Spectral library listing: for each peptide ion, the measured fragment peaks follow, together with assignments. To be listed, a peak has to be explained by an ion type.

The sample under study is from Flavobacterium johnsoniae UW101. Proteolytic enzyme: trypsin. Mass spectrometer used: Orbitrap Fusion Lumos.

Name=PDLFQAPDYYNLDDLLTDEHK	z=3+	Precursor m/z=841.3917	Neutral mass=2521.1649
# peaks
185.091 Th, 14 [a2]
200.138 Th, 7 [internal-NL-CO]
201.122 Th, 9 [internal-DL-CO]
213.086 Th, 100 [b2]
228.133 Th, 6 [internal-NL]
229.117 Th, 6 [internal-DL]
249.097 Th, 8 [internal-EH-H2O]
266.160 Th, 20 [y2-H2O]
267.108 Th, 15 [internal-EH]
276.133 Th, 13 [internal-FQ]
278.112 Th, 8 [internal-YN]
284.123 Th, 12 [internal-APD]
284.171 Th, 42 [y2]
298.175 Th, 5 [a3]
326.170 Th, 49 [b3]
344.143 Th, 9 [internal-LDD]
376.149 Th, 23 [internal-PDY]
389.216 Th, 6 [internal-LFQ]
395.202 Th, 13 [y3-H2O]
413.213 Th, 18 [y3]
445.243 Th, 16 [a4]
447.186 Th, 6 [internal-APDY]
458.186 Th, 6 [internal-NLDD]
473.238 Th, 17 [b4]
511.217 Th, 7 [y4-NH3]
528.240 Th, 17 [y4]
539.212 Th, 7 [internal-PDYY]
601.296 Th, 16 [b5]
611.275 Th, 9 [y5-H2O]
629.286 Th, 34 [y5]
644.338 Th, 8 [a6]
653.254 Th, 10 [internal-PDYYN]
654.322 Th, 6 [b6-H2O]
655.311 Th, 5 [b6-NH3]
672.333 Th, 32 [b6]
724.359 Th, 7 [y6-H2O]
742.370 Th, 30 [y6]
855.453 Th, 20 [y7]
884.412 Th, 19 [b8]
952.468 Th, 5 [y8-H2O]
970.481 Th, 18 [y8]
1047.473 Th, 14 [b9]
1067.495 Th, 11 [y9-H2O]
1085.506 Th, 31 [y9]
1180.576 Th, 5 [y10-H2O]
1198.592 Th, 14 [y10]
1295.615 Th, 7 [y11-NH3]
1312.634 Th, 17 [y11]
1475.699 Th, 6 [y12]
$$$$
Match probability: 0.99